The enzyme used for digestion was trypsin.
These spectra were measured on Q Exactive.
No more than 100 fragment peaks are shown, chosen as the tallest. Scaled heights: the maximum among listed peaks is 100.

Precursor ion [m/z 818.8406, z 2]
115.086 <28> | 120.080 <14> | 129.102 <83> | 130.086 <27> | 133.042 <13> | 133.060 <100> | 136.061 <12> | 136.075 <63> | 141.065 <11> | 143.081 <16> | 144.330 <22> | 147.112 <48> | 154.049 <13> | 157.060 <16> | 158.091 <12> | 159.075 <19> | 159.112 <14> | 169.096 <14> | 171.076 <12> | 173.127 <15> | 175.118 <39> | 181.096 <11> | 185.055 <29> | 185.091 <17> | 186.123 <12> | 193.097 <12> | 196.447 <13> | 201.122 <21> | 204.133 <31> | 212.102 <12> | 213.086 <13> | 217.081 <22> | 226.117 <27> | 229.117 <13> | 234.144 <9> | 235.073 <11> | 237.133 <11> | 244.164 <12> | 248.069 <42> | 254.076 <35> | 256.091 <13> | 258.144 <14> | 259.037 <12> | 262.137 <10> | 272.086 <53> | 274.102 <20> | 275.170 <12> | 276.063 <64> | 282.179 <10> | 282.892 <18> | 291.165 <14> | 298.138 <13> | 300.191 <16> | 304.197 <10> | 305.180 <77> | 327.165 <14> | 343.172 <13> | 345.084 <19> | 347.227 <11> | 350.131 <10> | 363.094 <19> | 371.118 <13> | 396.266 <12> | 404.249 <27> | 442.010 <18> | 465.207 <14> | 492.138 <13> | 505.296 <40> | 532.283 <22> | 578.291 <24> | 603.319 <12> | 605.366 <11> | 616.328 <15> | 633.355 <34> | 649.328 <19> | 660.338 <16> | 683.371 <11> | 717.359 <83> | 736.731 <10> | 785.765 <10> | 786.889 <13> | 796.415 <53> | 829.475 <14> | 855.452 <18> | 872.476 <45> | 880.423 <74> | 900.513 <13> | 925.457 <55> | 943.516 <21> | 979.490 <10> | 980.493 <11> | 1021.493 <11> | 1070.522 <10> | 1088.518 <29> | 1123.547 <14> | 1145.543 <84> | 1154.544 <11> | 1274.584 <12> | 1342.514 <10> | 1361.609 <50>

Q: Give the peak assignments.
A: y10 (1145.543), y1-H2O (129.102), y3 (305.180), b2 (276.063), immonium Y (136.075), y8 (925.457), y7 (796.415), y12 (1361.609), y1 (147.112), a2 (248.069), y5 (505.296), y6 (633.355), y2 (204.133), y9 (1088.518), y4 (404.249), y1-NH3 (130.086), internal-SEG (274.102), b3 (363.094), b3-H2O (345.084), y6-NH3 (616.328), internal-VTG (258.144), immonium C(cam) (133.042), internal-SEG-H2O (256.091), b4 (492.138), b2-NH3 (259.037), y2-H2O (186.123), y11 (1274.584), internal-EGY (350.131)

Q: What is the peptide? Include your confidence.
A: N(deam)C(cam)SEGYEYQTVTGK (confidence 99%)

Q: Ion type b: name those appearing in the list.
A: b2, b3 and b4.

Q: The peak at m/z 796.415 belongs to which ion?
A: mz=796.415; ion=y7; description=the last 7 residues (YQTVTGK), charge 1+